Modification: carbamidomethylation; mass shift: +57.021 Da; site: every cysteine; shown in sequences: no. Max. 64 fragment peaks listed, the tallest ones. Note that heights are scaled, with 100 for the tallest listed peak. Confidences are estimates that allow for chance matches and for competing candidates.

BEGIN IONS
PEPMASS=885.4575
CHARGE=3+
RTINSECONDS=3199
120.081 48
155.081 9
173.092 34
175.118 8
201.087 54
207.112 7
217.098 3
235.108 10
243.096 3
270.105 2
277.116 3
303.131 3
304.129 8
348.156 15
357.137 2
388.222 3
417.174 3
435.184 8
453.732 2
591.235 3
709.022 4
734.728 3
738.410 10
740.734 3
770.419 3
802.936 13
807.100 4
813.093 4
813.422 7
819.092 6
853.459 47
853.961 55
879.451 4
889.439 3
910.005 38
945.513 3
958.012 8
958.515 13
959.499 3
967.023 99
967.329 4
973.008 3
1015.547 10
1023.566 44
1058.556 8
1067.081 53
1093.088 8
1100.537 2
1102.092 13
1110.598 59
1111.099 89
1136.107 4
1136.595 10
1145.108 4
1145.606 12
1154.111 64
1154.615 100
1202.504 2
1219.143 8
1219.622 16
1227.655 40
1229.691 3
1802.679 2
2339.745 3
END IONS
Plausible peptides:
1. AEFSSSLNLTETQVKIWFQNRR	99%
Modified residues: none
Mass error: -4.0 ppm
Cleavages seen: 11 of 21
Protein match: Homeobox protein MSX-2 (MSX2, P35548)
Position in protein: 173-194
Protein's organism: Homo sapiens
Precursor neutral mass: 2653.351 Da
Residues the ladder does not order: A1-E2, T12-R21
Peak assignments: {"120.081": "immonium F", "173.092": "a2", "175.118": "y1", "201.087": "b2", "207.112": "internal-FS-CO", "217.098": "internal-FS-H2O", "235.108": "internal-FS", "277.116": "internal-EF", "348.156": "b3", "417.174": "b4-H2O", "435.184": "b4", "591.235": "b6-H2O", "738.410": "y11++", "802.936": "y12++", "853.459": "y13++", "853.961": "y13++ isotope", "879.451": "p-H2O+++", "889.439": "y6-NH3", "910.005": "y14++", "958.012": "y15-H2O++", "958.515": "y15-NH3++", "967.023": "y15++", "1023.566": "y16++", "1067.081": "y17++", "1102.092": "y18-NH3++", "1110.598": "y18++", "1111.099": "y18++ isotope", "1145.108": "y19-H2O++", "1145.606": "y19-NH3++", "1154.111": "y19++", "1154.615": "y19++ isotope", "1219.143": "y20-NH3++", "1227.655": "y20++", "1229.691": "y9-NH3"}

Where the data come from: Derived from Homo sapiens. Proteolytic enzyme: trypsin. Precursor fragmentation: HCD.